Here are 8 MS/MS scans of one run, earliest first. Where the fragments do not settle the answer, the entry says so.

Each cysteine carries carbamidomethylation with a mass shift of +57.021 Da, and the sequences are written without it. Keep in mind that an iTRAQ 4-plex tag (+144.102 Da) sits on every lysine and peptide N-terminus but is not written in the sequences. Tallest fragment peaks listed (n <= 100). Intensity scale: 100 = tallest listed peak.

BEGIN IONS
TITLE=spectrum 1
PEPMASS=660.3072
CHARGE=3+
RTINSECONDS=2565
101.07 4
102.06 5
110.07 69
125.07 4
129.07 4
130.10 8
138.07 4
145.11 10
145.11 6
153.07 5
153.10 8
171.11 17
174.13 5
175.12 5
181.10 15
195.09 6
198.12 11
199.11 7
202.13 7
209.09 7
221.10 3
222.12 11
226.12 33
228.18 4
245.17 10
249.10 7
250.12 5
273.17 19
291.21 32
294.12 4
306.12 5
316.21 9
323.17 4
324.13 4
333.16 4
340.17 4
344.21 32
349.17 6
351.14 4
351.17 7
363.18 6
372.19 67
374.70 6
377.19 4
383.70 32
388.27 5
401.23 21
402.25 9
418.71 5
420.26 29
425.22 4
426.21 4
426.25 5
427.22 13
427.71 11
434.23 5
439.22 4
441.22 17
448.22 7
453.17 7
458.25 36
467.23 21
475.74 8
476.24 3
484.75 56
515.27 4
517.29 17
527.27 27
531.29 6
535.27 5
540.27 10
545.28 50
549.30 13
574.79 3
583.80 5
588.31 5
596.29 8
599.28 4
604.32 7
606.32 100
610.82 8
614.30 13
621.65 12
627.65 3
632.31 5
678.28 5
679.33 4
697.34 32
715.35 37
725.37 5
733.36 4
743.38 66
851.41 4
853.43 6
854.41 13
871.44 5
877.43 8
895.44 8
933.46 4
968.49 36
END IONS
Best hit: GAAGGSST[+79.9663]PTPQHGEEK
Conf.: fair
Other possibilities: GAAGGSSTPT[+79.9663]PQHGEEK [speculative]
Protein match: Leucine zipper putative tumor suppressor 3 (Lzts3, A2AHG0)
Fragment assignments under the best match: {"606.32": "y4", "110.07": "H immonium", "372.19": "y5++", "743.38": "y5", "484.75": "y7++", "545.28": "b6", "715.35": "b8-H3PO4", "968.49": "y7", "458.25": "b5", "226.12": "internal PQ", "344.21": "b3", "291.21": "y1", "420.26": "y2", "527.27": "b6-H2O", "401.23": "b4", "273.17": "b2", "517.29": "a6", "171.11": "internal PT-CO", "181.10": "internal PT-H2O", "614.30": "b7-H2O", "549.30": "y3", "854.41": "y6-NH3", "427.22": "y6-H2O++", "427.71": "y6-NH3++", "198.12": "internal PQ-CO", "245.17": "a2", "145.11": "intact tag", "316.21": "a3", "402.25": "y2-H2O", "475.74": "y7-H2O++", "453.17": "internal HGEE", "202.13": "b1", "199.11": "internal PT", "604.32": "a7", "363.18": "internal PQH", "531.29": "y3-H2O", "195.09": "internal HG", "853.43": "y6-H2O", "588.31": "y4-H2O", "174.13": "a1", "871.44": "y6", "632.31": "b7", "583.80": "y9++", "535.27": "y8++", "725.37": "y5-H2O", "102.06": "E immonium", "678.28": "internal PQHGEE", "306.12": "internal HGE-H2O", "129.07": "internal AG", "324.13": "internal HGE", "101.07": "Q immonium", "574.79": "y9-H2O++", "476.24": "y7-NH3++", "627.65": "precursor-H3PO4+++"}

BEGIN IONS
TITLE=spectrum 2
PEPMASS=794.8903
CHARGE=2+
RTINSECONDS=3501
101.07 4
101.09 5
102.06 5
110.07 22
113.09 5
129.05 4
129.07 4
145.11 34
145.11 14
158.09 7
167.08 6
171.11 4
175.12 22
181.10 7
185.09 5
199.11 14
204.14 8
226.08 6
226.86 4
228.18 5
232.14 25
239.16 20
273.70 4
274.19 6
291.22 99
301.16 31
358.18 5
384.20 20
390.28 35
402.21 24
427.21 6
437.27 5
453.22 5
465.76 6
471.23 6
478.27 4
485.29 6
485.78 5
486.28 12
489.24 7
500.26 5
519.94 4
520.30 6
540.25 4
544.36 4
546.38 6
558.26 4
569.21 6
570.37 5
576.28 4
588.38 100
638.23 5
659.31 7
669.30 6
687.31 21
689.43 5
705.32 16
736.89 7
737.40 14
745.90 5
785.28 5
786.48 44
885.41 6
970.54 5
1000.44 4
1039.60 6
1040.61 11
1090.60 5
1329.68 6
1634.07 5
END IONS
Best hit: SS[+79.9663]TSSEPTPTVK
Conf.: fair
Other possibilities: SST[+79.9663]SSEPTPTVK [speculative]; SSTS[+79.9663]SEPTPTVK [speculative]
Protein match: Cytospin-A (Specc1l, Q2KN98)
Fragment assignments under the best match: {"588.38": "y4", "291.22": "y1", "786.48": "y6", "390.28": "y2", "145.11": "intact tag", "301.16": "b2-H3PO4", "232.14": "b1", "402.21": "b3-H3PO4", "705.32": "b6-H3PO4", "199.11": "internal PT", "204.14": "a1", "181.10": "internal PT-H2O", "489.24": "b4-H3PO4", "569.21": "b4-H2O", "274.19": "y1-NH3", "102.06": "E immonium", "689.43": "y5", "785.28": "b6-H2O", "745.90": "precursor-H3PO4++", "570.37": "y4-H2O", "576.28": "b5-H3PO4", "171.11": "internal PT-CO"}

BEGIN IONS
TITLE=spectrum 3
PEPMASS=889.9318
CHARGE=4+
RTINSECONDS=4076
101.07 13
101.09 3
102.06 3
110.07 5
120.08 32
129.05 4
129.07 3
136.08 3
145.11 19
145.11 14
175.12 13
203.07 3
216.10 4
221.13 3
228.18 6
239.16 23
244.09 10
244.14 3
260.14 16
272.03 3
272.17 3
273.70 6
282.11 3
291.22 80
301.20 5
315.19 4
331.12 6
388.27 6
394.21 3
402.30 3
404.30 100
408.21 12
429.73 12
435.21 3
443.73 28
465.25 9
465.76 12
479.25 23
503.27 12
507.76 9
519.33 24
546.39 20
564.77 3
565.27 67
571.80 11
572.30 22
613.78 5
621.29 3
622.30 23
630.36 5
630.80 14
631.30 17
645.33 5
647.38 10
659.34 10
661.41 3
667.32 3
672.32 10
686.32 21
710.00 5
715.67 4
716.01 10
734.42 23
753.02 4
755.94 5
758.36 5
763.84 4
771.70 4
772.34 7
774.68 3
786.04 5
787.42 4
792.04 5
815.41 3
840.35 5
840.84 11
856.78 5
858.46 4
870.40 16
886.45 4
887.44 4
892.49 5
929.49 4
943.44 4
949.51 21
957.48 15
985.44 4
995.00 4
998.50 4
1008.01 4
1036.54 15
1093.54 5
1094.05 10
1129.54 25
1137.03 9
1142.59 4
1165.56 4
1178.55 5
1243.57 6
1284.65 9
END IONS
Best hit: DSRPSQAAGDNQGDEAKEQTFSGGTSQDIK
Conf.: firm
Other possibilities: none close
Molecular formula: C137[13C]9H234N43[15N]3O57; Calculated mass: 3555.7039 Da; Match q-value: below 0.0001; Protein match: Thyroid hormone receptor-associated protein 3 (Thrap3, Q569Z6)
Fragment assignments: {"404.30": "y2", "291.22": "y1", "565.27": "b10++", "120.08": "F immonium", "443.73": "b7++", "1129.54": "b10", "519.33": "y3", "734.42": "y5", "479.25": "b8++", "622.30": "b11++", "949.51": "y8", "686.32": "b12++", "145.11": "intact tag", "260.14": "b1", "1036.54": "y9", "957.48": "b8", "101.07": "Q immonium", "408.21": "b6++", "503.27": "b3", "647.38": "y4", "716.01": "b18+++ 13C", "1094.05": "y18++ 13C", "244.09": "internal QD", "1284.65": "y11", "1137.03": "b19++", "507.76": "b9++", "772.34": "b14++", "331.12": "internal SQD", "1243.57": "b11", "613.78": "b11-NH3++", "630.36": "y4-NH3", "792.04": "b20+++", "892.49": "y7", "758.36": "b19+++", "1093.54": "y18++", "1178.55": "b20-H2O++", "763.84": "b14-NH3++", "216.10": "internal SQ", "929.49": "a8", "715.67": "b18+++", "315.19": "y4-H2O++", "858.46": "a7", "787.42": "a6", "886.45": "b7", "815.41": "b6", "244.14": "internal SR", "435.21": "b7-NH3++", "129.07": "internal AG", "102.06": "E immonium"}

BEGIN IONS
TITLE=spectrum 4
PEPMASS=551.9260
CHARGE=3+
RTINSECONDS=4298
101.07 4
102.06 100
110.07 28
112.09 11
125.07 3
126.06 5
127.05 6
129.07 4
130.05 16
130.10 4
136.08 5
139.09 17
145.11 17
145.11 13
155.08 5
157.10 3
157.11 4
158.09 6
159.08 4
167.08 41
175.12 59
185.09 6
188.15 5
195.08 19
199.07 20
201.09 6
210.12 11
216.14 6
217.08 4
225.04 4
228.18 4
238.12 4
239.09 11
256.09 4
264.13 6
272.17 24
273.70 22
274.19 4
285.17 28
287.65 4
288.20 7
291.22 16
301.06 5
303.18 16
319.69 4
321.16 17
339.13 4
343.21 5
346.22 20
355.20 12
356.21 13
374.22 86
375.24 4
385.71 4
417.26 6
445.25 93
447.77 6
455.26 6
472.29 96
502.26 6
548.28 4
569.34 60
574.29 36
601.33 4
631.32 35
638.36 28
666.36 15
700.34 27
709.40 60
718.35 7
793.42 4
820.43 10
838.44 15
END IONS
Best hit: ASAAEGSEAS[+79.9663]PPSLR
Conf.: firm
Other possibilities: none close
Molecular formula: C62[13C]3H109N19[15N]O28P; Calculated mass: 1652.7529 Da; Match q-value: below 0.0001; Protein match: Kelch repeat and BTB domain-containing protein 11 (Kbtbd11, Q8BNW9)
Fragment assignments: {"102.06": "E immonium", "472.29": "y4", "445.25": "b4", "374.22": "b3", "709.40": "y7-H3PO4", "569.34": "y5", "175.12": "y1", "167.08": "internal PS-H2O", "574.29": "b5", "631.32": "b6", "638.36": "y6-H3PO4", "285.17": "y5++", "700.34": "b7-H2O", "346.22": "a3", "199.07": "internal SE-H2O", "145.11": "intact tag", "303.18": "b2", "838.44": "y8-H3PO4", "356.21": "b3-H2O", "355.20": "y7-H3PO4++", "112.09": "R-NH3 immonium", "718.35": "b7", "288.20": "y2", "201.09": "internal AE", "158.09": "y1-NH3", "455.26": "y4-NH3", "185.09": "internal PS", "216.14": "b1", "417.26": "a4", "188.15": "a1", "375.24": "y3", "157.11": "y1-H2O", "319.69": "y6-H3PO4++", "217.08": "internal SE", "159.08": "internal SA", "157.10": "internal PS-CO"}

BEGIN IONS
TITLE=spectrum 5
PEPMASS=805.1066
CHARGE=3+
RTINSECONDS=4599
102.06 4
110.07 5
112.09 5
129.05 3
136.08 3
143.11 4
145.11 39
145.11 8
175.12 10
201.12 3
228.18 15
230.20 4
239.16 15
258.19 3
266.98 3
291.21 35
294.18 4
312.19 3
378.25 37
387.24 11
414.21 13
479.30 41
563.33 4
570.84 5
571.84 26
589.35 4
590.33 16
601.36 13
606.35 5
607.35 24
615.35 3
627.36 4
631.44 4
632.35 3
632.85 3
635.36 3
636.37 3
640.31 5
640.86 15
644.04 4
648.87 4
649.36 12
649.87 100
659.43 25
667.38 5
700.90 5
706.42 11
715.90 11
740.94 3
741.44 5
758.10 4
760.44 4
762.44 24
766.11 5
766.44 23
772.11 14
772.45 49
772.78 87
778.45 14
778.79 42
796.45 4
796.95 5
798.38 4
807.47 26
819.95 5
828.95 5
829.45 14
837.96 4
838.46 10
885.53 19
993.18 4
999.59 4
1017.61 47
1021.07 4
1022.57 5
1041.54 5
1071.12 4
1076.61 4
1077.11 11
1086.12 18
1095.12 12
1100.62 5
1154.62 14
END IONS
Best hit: LEKPETRSS[+79.9663]PITVQTSK
Conf.: good
Other possibilities: LEKPETRS[+79.9663]SPITVQTSK [speculative]
Molecular formula: C93[13C]9H178N26[15N]3O35P; Calculated mass: 2412.2991 Da; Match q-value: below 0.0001; Protein match: Integrator complex subunit 12 (Ints12, Q9D168)
Fragment assignments under the best match: {"649.87": "b9-H3PO4++", "772.78": "precursor-H3PO4+++ 13C", "772.45": "precursor-H3PO4+++", "1017.61": "y8", "479.30": "y3", "145.11": "intact tag", "378.25": "y2", "291.21": "y1", "571.84": "b7++", "807.47": "y6", "659.43": "b3", "607.35": "y4", "885.53": "b5", "590.33": "y4-NH3", "706.42": "y5", "387.24": "b2", "715.90": "y12-H3PO4++", "828.95": "y14-H3PO4++", "112.09": "R-NH3 immonium", "606.35": "b8-H2O++", "294.18": "internal PIT-H2O", "589.35": "y4-H2O", "631.44": "a3", "102.06": "E immonium", "230.20": "a1", "999.59": "y8-H2O", "563.33": "b7-NH3++", "258.19": "b1", "201.12": "internal TV", "312.19": "internal PIT", "615.35": "b8++"}

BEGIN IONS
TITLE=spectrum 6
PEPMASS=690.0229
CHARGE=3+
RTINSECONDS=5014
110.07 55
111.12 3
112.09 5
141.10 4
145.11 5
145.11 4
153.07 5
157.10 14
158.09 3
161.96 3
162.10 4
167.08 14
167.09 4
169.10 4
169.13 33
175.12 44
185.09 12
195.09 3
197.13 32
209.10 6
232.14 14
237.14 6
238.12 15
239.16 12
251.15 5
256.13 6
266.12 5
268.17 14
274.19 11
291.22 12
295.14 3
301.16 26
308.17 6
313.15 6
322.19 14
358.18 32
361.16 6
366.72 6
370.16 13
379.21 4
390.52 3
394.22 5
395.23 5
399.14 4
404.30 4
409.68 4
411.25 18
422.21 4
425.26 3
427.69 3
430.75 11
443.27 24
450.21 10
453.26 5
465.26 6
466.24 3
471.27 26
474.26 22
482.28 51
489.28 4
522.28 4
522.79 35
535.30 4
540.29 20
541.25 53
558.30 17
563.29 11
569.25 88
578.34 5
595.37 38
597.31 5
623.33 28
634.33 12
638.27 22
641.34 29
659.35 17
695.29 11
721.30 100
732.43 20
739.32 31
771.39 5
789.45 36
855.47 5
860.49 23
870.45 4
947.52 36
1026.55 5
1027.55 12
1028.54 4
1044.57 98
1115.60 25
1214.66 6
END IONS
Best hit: SS[+79.9663]GLSTPVAPSAGHLAHVR
Conf.: good
Other possibilities: none close
Molecular formula: C83[13C]3H143N27[15N]O29P; Calculated mass: 2067.0384 Da; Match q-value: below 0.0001; Protein match: KN motif and ankyrin repeat domain-containing protein 2 (Kank2, Q8BX02)
Fragment assignments: {"1044.57": "y10", "569.25": "b4", "110.07": "H immonium", "541.25": "a4", "482.28": "y4", "175.12": "y1", "595.37": "y5", "947.52": "y9", "789.45": "y7", "522.79": "y10++", "169.13": "internal PV-CO", "358.18": "b3-H3PO4", "197.13": "internal PV", "739.32": "b6-H2O", "471.27": "b4-H3PO4", "301.16": "b2-H3PO4", "1115.60": "y11", "860.49": "y8", "638.27": "b5-H2O", "474.26": "y9++", "732.43": "y6", "411.25": "y3", "659.35": "b6-H3PO4", "558.30": "y11++", "238.12": "internal APS-H2O", "268.17": "internal PVA", "157.10": "internal PS-CO", "322.19": "internal HLA", "232.14": "b1", "167.08": "internal PS-H2O", "185.09": "internal PS", "1027.55": "y10-NH3", "430.75": "y8++", "563.29": "internal PSAGHL", "274.19": "y2", "450.21": "internal PSAGH", "308.17": "internal GHL", "465.26": "y4-NH3", "209.10": "internal AH", "366.72": "y6++", "313.15": "internal PSAG", "237.14": "internal HV", "256.13": "internal APS", "145.11": "intact tag", "1026.55": "y10-H2O", "855.47": "b8-H3PO4", "266.12": "internal AGH", "578.34": "y5-NH3", "112.09": "R-NH3 immonium", "251.15": "internal HL", "394.22": "y3-NH3", "395.23": "y7++", "167.09": "internal GH-CO", "379.21": "internal AGHL", "399.14": "b2", "141.10": "internal AP-CO", "169.10": "internal AP", "158.09": "y1-NH3", "195.09": "internal GH"}

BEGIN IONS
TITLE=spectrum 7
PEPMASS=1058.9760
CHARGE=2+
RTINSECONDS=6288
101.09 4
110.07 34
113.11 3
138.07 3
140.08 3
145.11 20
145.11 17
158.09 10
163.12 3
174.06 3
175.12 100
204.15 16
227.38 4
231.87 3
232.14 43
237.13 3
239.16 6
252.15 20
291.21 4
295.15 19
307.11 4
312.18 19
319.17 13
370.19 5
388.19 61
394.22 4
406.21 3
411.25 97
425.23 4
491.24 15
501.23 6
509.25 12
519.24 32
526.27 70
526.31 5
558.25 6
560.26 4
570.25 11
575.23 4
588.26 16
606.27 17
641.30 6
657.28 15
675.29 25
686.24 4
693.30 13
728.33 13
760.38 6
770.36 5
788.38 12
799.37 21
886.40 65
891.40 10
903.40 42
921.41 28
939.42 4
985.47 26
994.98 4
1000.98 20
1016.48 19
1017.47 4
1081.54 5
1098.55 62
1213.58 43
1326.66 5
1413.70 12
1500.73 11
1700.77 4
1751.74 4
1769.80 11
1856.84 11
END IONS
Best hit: SSS[+79.9663]MSSIDLVSASDDVHR
Conf.: fair
Other possibilities: SSSMS[+79.9663]SIDLVSASDDVHR [speculative]
Protein match: Ceramide transfer protein (Cert1, Q9EQG9)
Fragment assignments under the best match: {"175.12": "y1", "411.25": "y3", "526.27": "y4", "886.40": "y8", "1098.55": "y10", "388.19": "b3-H3PO4", "232.14": "b1", "1213.58": "y11", "110.07": "H immonium", "519.24": "b4-H3PO4", "921.41": "b8-H3PO4", "985.47": "y9", "799.37": "y7", "145.11": "intact tag", "295.15": "y2-NH3", "312.18": "y2", "606.27": "b5-H3PO4", "204.15": "a1", "728.33": "y6", "693.30": "b6-H3PO4", "319.17": "b2", "1413.70": "y13", "509.25": "y4-NH3", "1500.73": "y14", "158.09": "y1-NH3", "641.30": "y5", "1081.54": "y10-NH3", "1326.66": "y12", "394.22": "y3-NH3", "686.24": "b5-H2O", "237.13": "internal VH"}

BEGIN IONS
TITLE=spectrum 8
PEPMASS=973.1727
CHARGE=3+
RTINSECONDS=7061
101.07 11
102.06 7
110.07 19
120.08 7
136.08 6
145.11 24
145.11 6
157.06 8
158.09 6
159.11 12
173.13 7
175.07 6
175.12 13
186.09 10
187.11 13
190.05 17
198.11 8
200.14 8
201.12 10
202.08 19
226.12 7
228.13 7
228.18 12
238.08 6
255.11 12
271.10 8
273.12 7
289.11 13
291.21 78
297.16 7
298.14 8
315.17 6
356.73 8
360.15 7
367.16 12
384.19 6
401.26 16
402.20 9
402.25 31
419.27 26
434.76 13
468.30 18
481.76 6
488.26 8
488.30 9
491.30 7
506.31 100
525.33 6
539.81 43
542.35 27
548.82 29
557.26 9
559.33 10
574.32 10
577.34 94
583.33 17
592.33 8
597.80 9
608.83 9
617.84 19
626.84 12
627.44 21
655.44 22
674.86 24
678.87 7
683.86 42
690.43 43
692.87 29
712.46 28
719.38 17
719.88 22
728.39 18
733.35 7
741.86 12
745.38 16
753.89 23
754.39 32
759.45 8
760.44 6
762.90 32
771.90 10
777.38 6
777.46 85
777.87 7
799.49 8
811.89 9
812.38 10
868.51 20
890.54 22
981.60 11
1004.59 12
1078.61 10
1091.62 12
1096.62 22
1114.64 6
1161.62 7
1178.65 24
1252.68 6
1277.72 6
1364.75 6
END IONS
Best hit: RLQLGSS[+79.9663]LDSSNASVSSNLSLASQK
Conf.: good
Other possibilities: none close
Molecular formula: C112[13C]6H206N35[15N]2O46P; Calculated mass: 2916.4797 Da; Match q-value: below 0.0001; Protein match: Calcium/calmodulin-dependent protein kinase type 1D (Camk1d, Q8BW96)
Fragment assignments: {"506.31": "y3", "577.34": "y4", "777.46": "y6", "291.21": "y1", "690.43": "y5", "402.25": "y2-NH3", "548.82": "b9-H3PO4++", "692.87": "b12-H3PO4++", "712.46": "b5", "542.35": "b3", "419.27": "y2", "145.11": "intact tag", "1178.65": "y10", "1096.62": "b9-H3PO4", "655.44": "b4", "890.54": "y7", "627.44": "a4", "868.51": "b7-H3PO4", "202.08": "internal SN", "728.39": "b13-H3PO4++", "401.26": "y2-H2O", "434.76": "b7-H3PO4++", "289.11": "internal SSN", "187.11": "internal SV", "1004.59": "y8", "741.86": "b12++", "255.11": "internal SNA-H2O", "159.11": "internal SV-CO", "1091.62": "y9", "981.60": "b8-H3PO4", "101.07": "Q immonium", "812.38": "b14-NH3++", "559.33": "y4-H2O", "771.90": "b14-H3PO4++", "186.09": "internal NA", "201.12": "internal LS", "811.89": "b14-H2O++", "597.80": "b9++", "488.30": "y3-H2O", "402.20": "internal SSNL", "157.06": "internal SS-H2O", "759.45": "y6-H2O", "799.49": "b6", "200.14": "internal NL-CO", "356.73": "b5++", "592.33": "b10-H3PO4++", "271.10": "internal SSN-H2O", "297.16": "internal SNL-H2O", "273.12": "internal SNA", "228.13": "internal NL", "1161.62": "y10-NH3", "360.15": "internal SSNA", "491.30": "b8-H3PO4++", "173.13": "internal LS-CO", "315.17": "internal SNL", "175.07": "internal SS", "1364.75": "y12", "777.38": "b13++", "525.33": "b3-NH3", "1277.72": "y11", "158.09": "internal NA-CO"}

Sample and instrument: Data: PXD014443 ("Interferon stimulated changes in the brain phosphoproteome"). Species of origin: Mus musculus. Proteins were digested with trypsin. Recorded on Q Exactive.